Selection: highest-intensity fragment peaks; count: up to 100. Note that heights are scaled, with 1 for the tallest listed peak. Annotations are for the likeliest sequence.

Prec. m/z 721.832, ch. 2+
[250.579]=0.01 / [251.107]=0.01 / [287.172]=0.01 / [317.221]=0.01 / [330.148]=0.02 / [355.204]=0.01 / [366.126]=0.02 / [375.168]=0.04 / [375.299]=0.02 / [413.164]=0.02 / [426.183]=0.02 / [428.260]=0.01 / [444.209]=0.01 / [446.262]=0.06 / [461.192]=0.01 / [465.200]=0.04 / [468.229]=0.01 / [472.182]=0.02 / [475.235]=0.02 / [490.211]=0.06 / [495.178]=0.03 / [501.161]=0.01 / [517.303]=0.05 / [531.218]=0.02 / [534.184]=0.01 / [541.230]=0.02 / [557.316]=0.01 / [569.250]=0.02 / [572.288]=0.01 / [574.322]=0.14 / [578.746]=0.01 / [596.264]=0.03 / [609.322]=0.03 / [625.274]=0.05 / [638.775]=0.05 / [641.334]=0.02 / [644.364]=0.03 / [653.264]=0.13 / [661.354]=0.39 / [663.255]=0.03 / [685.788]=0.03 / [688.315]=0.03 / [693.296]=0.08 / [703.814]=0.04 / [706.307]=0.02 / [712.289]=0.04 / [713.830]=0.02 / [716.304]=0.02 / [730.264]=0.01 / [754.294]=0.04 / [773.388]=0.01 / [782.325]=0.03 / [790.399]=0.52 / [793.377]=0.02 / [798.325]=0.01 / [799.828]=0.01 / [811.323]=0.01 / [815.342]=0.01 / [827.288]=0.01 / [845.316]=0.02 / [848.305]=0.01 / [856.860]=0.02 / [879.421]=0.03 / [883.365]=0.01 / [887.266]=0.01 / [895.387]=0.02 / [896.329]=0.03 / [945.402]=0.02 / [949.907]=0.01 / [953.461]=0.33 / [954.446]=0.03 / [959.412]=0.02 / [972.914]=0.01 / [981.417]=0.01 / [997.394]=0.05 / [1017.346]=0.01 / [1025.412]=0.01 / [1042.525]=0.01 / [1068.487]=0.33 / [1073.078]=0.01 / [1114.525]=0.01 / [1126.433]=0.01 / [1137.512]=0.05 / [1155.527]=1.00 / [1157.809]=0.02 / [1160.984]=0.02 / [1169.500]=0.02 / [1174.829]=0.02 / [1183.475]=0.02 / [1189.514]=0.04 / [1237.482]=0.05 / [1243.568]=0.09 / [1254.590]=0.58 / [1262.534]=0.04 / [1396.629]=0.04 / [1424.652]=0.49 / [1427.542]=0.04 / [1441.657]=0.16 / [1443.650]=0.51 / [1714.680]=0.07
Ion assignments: y3 317.221, y4 446.262, y5 517.303, y6 574.322, y7 661.354, y8 790.399, y9 953.461, y10 1068.487, y11 1155.527, y12 1254.590, b4 375.168, b6 653.264, b10 997.394, b11 1126.433, b12 1183.475, y9-H2O^2 468.229, y11-H2O 1137.512, b5-H2O 472.182, int(VSDY) 465.200, int(SDYE) 495.178
Call: GMVSDYESGAEGLK - 0.99
Modified residues: none | Chemical formula: C60H95N15O24S | Bond coverage: 11 of 13 | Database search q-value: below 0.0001 | Order not fixed by the main ion series: G1-M2, L13-K14

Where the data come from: The biological material was derived from Phytophthora nicotianae. Sample conditions: material: zoospore flagella membrane fraction; time: zoospore stage; medium: V8 liquid medium, then 2% water agar for 7 days, zoospores released in water; extract: membrane-enriched (Mem-PER), SDS-PAGE gel band in-gel tryptic digest. The peptides come from proteins digested with trypsin. Instrument = timsTOF Pro.